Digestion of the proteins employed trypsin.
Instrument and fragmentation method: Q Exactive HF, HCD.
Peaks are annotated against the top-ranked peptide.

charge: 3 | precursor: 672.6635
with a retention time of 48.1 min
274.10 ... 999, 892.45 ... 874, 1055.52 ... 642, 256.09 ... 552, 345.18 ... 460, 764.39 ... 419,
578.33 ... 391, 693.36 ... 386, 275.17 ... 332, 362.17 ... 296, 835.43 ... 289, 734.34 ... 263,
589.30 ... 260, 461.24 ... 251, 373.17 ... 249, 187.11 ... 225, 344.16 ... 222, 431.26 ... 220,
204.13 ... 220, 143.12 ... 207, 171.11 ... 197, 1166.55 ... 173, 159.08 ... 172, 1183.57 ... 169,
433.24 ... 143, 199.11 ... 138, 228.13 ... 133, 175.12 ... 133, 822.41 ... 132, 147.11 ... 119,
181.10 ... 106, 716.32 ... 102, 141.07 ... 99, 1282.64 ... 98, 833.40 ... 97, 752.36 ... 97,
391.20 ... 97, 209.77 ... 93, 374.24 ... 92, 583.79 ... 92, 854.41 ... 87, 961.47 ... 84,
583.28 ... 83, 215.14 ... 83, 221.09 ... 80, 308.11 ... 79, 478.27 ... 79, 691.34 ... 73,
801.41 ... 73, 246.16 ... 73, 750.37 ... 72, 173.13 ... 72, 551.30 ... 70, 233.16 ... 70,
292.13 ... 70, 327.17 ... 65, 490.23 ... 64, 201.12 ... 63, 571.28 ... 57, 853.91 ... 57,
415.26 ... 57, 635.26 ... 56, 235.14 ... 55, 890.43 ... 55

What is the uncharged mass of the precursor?
2014.969 Da, i.e. (m/z − 1.00728) × 3.

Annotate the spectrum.
y1 +K = 147.11, y2 +G = 204.13, y3 +A = 275.17, y4 +V = 374.24, y5 +G = 431.26, y6 +F = 578.33, y7 +D = 693.36, y8 +A = 764.39, y9 +A = 835.43, y10 +G = 892.45, y11 +Y = 1055.52, y12 +Q = 1183.57, y13 +V = 1282.64, y16^2 +PTY = 822.41, b2 +AS = 159.08, b3 +D = 274.10, b4 +V = 373.17, b7 +PTY = 734.34, b8 +V = 833.40, y2-NH3 = 187.11, y12-NH3 = 1166.55, y12-H2O^2 = 583.28, b2-H2O = 141.07, b3-H2O = 256.09, b7-H2O = 716.32, a4 = 345.18, internal VA-CO = 143.12, internal VA = 171.11, internal PT-H2O = 181.10, internal PT = 199.11, internal YG = 221.09, internal VQ = 228.13, internal QY = 292.13, internal PTY-H2O = 344.16, internal PTY = 362.17, internal YVQ = 391.20, internal VPTY = 461.24, internal PTYVQ = 589.30, internal PTYVQY = 752.36, y12-H2O^2 13C = 583.79

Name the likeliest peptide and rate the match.
- ASDVPTYVQYGAADFGVAGK (99%)

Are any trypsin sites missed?
Count: 0.